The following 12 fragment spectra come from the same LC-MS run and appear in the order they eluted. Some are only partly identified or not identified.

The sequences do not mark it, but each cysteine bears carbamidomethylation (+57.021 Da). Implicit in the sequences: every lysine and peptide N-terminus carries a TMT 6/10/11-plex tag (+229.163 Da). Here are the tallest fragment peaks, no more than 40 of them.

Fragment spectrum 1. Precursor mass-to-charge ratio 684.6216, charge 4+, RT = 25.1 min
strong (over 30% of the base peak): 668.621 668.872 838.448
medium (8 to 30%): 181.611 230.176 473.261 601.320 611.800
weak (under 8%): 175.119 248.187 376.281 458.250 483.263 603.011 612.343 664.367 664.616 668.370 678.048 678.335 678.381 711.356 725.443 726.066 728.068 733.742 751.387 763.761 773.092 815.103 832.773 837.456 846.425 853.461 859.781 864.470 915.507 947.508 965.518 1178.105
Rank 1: AGDQIQSGVDAAIKPGNTLPM(ox)R with a sodium ion in place of a proton (+21.982 Da) (unlocalised) [weak, 40%]; or other [weak, 60%]
Peak annotations:
ion	m/z
y1	175.119
b3	473.261
b4	601.320
precursor-CH4SO^4+	668.621
precursor-CH4SO^4+ isotope	668.872
y8-CH4SO	837.456
y16-CH4SO^2+	915.507
y16^2+	947.508

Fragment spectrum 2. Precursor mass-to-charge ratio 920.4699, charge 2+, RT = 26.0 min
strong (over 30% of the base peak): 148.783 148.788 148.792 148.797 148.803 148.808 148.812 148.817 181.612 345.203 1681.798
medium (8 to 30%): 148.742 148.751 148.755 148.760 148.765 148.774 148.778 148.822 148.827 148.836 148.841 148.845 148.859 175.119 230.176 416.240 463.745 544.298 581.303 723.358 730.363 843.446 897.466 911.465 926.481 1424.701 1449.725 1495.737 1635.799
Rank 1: DAQS(fo)ALTVSETTFGR [strong, 90%]
Matched intensity: 20%; Bond coverage: 7 of 14; Stretches of unproven order: S4-A5, T7-E10, T11-G14
Peak annotations:
ion	m/z
y1	175.119
b1	345.203
b2	416.240
b3	544.298
y5	581.303
b5	730.363
b6	843.446
precursor-H2O^2+	911.465
b7-H2O	926.481
y13	1424.701
y14	1495.737

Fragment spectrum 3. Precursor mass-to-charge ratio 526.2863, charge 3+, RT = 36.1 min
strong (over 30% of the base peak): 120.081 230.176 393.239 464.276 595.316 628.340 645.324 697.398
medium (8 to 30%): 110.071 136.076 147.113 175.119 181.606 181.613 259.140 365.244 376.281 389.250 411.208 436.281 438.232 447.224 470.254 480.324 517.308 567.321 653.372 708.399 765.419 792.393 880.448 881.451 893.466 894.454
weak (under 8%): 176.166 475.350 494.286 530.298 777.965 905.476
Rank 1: YAMIGDPT(-h2o)GALTR [strong, 85%]; or other [very weak, 15%]
Matched intensity: 49%; Bond coverage: 9 of 12; Stretches of unproven order: P7-T8, G9-A10, L11-T12
Peak annotations:
ion	m/z
Y immonium	136.076
y1	175.119
y2-NH3	259.140
a1	365.244
y3	389.250
b1	393.239
a2	436.281
b2	464.276
y5	517.308
a3	567.321
b3	595.316
y7	697.398
b4	708.399
b5	765.419
b6	880.448
b6 isotope	881.451

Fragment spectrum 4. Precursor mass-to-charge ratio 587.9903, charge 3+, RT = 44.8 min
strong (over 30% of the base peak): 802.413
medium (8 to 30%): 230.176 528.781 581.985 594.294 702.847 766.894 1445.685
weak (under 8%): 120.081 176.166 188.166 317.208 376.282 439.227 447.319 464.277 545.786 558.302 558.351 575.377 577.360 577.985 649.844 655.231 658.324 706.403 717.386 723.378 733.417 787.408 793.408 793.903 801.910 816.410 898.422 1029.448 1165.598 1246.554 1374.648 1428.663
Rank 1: SFLESLGSDQAK with a sodium ion in place of a proton (+21.982 Da); the site is not settled [strong, 90%]
Peak annotations:
ion	m/z
F immonium	120.081
b1	317.208
y1	376.282
y2	447.319
b2	464.277
y8^2+	528.781
y3-NH3	558.351
y3	575.377
b3	577.360
precursor-H2O^3+	581.985
y10^2+	649.844
b4	706.403
y11^2+	723.378

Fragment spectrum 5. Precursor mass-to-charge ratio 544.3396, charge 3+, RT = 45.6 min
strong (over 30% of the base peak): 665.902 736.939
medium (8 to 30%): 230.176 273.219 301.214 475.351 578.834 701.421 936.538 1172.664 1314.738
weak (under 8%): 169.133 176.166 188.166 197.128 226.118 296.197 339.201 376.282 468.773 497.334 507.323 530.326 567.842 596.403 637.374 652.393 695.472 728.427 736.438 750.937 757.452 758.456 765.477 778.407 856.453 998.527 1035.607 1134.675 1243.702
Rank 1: APVVVPAGVDVK with a sodium ion in place of a proton (+21.982 Da); the site is not settled [strong, 90%]
Peak annotations:
ion	m/z
internal PAG	226.118
a1	273.219
internal PVV	296.197
b1	301.214
y1	376.282
y7^2+	468.773
y2	475.351
b3	497.334
y9^2+	567.842
b4	596.403
y11^2+	665.902
b5	695.472
y7	936.538
y8	1035.607
y9	1134.675

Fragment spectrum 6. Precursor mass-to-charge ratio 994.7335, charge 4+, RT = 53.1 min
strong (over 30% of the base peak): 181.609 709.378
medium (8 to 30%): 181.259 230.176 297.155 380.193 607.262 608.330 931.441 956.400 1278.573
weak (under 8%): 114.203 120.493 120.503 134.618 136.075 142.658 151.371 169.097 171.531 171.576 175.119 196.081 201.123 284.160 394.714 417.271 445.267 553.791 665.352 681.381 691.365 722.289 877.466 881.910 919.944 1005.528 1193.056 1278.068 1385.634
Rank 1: GGTYTPAQTVTLGDETYQVMSACKPHDCGSQR as its M+2 isotope [moderate, 70%]; or GGTYTPAQTVTLGDETYQ(deam)VMSACKPHDCGSQR as its M+1 isotope [very weak, 20%]
Peak annotations for the leading candidate:
ion	m/z
Y immonium	136.075
y1	175.119
internal PAQ	297.155
a3	417.271
b3	445.267
y5	607.262
b4	608.330
a5	681.381
b5-H2O	691.365
b5	709.378
y6	722.289
b7	877.466
y13^2+	881.910
y14^2+	931.441
y8	956.400
b8	1005.528
y20^2+	1278.068
y20^2+ isotope	1278.573

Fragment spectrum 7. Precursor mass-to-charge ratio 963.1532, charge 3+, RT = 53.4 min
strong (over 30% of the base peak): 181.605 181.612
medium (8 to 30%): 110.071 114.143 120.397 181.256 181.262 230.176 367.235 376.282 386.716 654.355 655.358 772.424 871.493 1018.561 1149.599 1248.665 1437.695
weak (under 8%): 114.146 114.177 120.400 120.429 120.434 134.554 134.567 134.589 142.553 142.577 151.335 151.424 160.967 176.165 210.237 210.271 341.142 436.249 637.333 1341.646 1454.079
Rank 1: HYEIVFMVHPDQSEQVPGM(ox)IER as its M+1 isotope [weak, 60%]; or other [weak, 40%]
Peak annotations:
ion	m/z
H immonium	110.071
b1	367.235
b4^2+	386.716
b5^2+	436.249
b4	772.424
b5	871.493
b6	1018.561
b7	1149.599
b8	1248.665

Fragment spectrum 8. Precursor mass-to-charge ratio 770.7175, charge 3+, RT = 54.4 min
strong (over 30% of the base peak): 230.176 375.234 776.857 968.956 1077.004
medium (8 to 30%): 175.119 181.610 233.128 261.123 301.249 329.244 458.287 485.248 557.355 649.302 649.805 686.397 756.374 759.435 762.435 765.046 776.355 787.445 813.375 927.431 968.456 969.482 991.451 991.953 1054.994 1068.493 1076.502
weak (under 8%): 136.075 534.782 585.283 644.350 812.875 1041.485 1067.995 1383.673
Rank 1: VEVETPEENTGDVIGDLSR with a sodium ion in place of a proton (+21.982 Da) (unlocalised) [strong, 90%]
Peak annotations:
ion	m/z
y1	175.119
b1	329.244
y3	375.234
b2	458.287
b3	557.355
y12^2+	649.302
y12^2+ isotope	649.805
b4	686.397
y7	759.435
precursor-NH3^3+	765.046
b5	787.445
y15^2+	812.875
y15^2+ isotope	813.375
y18^2+	991.451
y18^2+ isotope	991.953

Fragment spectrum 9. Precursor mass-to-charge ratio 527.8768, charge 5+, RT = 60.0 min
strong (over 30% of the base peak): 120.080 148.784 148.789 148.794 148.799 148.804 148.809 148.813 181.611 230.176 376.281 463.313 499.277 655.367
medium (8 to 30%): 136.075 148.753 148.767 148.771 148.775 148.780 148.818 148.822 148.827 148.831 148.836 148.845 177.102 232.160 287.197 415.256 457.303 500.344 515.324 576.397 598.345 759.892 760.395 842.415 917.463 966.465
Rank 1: GPDVGFDSINDRPMAEELSK [strong, 90%]
Matched intensity: 36%; Bond coverage: 9 of 19; Cleavage: one end was not made by the enzyme; Stretches of unproven order: P2-D3, F6-D7, S8-I9, N10-E17
Peak annotations:
ion	m/z
F immonium	120.080
y2^2+	232.160
b1	287.197
y1	376.281
y2	463.313
b3	499.277
y3	576.397
b4	598.345
b5	655.367
y11^2+	759.892
y11^2+ isotope	760.395
b7	917.463

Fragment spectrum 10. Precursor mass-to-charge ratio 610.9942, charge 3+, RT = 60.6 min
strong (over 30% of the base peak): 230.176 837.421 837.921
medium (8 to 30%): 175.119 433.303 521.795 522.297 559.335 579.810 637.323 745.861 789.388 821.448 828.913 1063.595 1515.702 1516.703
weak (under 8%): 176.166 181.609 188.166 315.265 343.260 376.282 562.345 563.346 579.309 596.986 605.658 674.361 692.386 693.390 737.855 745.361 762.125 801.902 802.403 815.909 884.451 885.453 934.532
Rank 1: unidentified

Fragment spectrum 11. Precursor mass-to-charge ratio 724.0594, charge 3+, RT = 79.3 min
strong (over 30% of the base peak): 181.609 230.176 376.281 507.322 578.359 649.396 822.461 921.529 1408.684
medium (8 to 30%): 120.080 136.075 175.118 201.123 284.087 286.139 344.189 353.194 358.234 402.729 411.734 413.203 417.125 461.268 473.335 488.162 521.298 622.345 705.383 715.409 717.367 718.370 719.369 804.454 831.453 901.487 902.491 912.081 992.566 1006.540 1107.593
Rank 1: QYTTVVADT(fo)GDIAAMK [strong, 85%]; or other [very weak, 15%]
Matched intensity: 62%; Bond coverage: 12 of 15; Stretches of unproven order: T4-V5, T9-D11
Peak annotations:
ion	m/z
Y immonium	136.075
internal TV	201.123
b1	358.234
y1	376.281
y2	507.322
b2	521.298
y3	578.359
b3	622.345
y4	649.396
b4-H2O	705.383
b5-H2O	804.454
b5	822.461
b6	921.529
b7	992.566
b8	1107.593
b11	1408.684

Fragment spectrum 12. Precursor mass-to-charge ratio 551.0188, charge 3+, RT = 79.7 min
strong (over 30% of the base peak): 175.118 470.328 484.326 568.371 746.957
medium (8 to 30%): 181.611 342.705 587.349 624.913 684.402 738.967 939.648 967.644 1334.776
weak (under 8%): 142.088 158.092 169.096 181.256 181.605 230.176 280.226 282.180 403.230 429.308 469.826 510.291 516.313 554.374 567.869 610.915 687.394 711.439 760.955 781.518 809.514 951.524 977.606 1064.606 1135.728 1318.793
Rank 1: KID(-h2o)GIPALLDR [strong, 85%]; or other [very weak, 15%]
Matched intensity: 46%; Bond coverage: 7 of 10; Stretches of unproven order: D3-I5, L9-D10
Peak annotations:
ion	m/z
y1-NH3	158.092
internal PA	169.096
y1	175.118
internal IPA	282.180
y6^2+	342.705
y3	403.230
b5^2+	484.326
internal PALLD	510.291
y4	516.313
b7^2+	568.371
y5	587.349
b8^2+	624.913
y6	684.402
b10^2+	738.967
y9	951.524
b5	967.644
y10	1064.606
b7	1135.728

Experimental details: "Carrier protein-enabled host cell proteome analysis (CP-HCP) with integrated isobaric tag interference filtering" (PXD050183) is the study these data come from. Source species: Escherichia coli. Recorded for this sample: strain: DH5-alpha; material: cell lysate digest; medium: LB broth. Proteins were cut into peptides with trypsin. For these measurements the instrument was Orbitrap Fusion and fragmentation was done by HCD.